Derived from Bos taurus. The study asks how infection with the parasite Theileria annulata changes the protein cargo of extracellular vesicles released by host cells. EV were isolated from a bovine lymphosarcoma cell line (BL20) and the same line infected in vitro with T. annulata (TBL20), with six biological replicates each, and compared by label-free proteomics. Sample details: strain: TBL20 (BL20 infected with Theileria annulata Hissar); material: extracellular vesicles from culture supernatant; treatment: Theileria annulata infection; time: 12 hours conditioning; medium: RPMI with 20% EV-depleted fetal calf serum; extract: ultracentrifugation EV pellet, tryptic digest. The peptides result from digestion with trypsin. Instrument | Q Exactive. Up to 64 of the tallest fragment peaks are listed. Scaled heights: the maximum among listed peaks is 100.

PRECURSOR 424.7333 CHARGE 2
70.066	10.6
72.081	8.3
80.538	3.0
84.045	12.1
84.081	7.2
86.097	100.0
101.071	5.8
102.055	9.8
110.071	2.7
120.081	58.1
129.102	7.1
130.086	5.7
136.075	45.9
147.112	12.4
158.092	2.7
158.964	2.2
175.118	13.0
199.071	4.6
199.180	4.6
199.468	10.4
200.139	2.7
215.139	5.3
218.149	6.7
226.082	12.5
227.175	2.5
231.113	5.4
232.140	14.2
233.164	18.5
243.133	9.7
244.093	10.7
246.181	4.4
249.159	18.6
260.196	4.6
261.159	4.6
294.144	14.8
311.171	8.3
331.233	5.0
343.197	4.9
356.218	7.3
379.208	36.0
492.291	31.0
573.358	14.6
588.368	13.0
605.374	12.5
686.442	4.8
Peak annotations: y1 +R 175.12, y2 +G 232.14, y3 +F 379.21, y4 +L 492.29, y5 +I 605.37, b2 +EN 244.09, y1-17 158.09, b2-18 226.08, a1 102.06, int IL-28 199.18, int IL 227.18, int LF-28 233.16, int LF 261.16, imm E-18 84.05, imm L/I 86.10, imm F 120.08
Best match: ENILFGR, very strong, 99%
Modifications: none | Formula: C38H61N11O11 | Calculated mass: 847.4552 Da | Precursor error: -3.7 ppm | Bonds covered: 5 of 6 | Order not shown by the fragments: E1-N2